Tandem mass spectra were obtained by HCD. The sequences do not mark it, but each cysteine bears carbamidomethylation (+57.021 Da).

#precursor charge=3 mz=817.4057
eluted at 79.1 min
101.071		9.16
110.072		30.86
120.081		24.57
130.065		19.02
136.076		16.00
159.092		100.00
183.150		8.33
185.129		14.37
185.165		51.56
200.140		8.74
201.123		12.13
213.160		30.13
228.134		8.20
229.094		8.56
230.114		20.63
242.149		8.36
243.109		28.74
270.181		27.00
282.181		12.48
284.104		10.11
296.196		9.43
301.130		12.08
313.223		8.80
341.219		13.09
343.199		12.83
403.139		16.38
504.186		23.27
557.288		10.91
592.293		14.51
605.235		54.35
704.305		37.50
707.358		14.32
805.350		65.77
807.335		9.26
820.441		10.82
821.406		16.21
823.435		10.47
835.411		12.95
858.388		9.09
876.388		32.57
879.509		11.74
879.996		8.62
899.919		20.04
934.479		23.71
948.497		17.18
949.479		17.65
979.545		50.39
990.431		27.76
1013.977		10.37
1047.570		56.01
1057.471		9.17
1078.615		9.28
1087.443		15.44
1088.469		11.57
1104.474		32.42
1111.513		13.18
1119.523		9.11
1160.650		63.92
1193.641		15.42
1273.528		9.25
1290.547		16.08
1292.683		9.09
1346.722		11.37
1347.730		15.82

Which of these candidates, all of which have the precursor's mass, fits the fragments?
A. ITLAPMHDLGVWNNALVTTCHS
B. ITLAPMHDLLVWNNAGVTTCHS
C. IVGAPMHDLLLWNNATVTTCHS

Answer C: IVGAPMHDLLLWNNATVTTCHS.

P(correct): 99%
Peak identities: 243.11 -> y2; 403.14 -> y3; 504.19 -> y4; 605.24 -> y5; 704.31 -> y6; 805.35 -> y7; 876.39 -> y8; 990.43 -> y9; 1104.47 -> y10; 1290.55 -> y11; 1119.52 -> y20++; 213.16 -> b2; 270.18 -> b3; 341.22 -> b4; 934.48 -> b9; 1047.57 -> b10; 1160.65 -> b11; 1346.72 -> b12; 823.44 -> b15++; 1087.44 -> y10-NH3; 1273.53 -> y11-NH3; 185.17 -> a2; 313.22 -> a4; 201.12 -> int(TV); 228.13 -> int(VGA); 229.09 -> int(NN); 301.13 -> int(WN); 707.36 -> int(PMHDLL); 110.07 -> imm H; 159.09 -> imm W; 1347.73 -> b12 isotope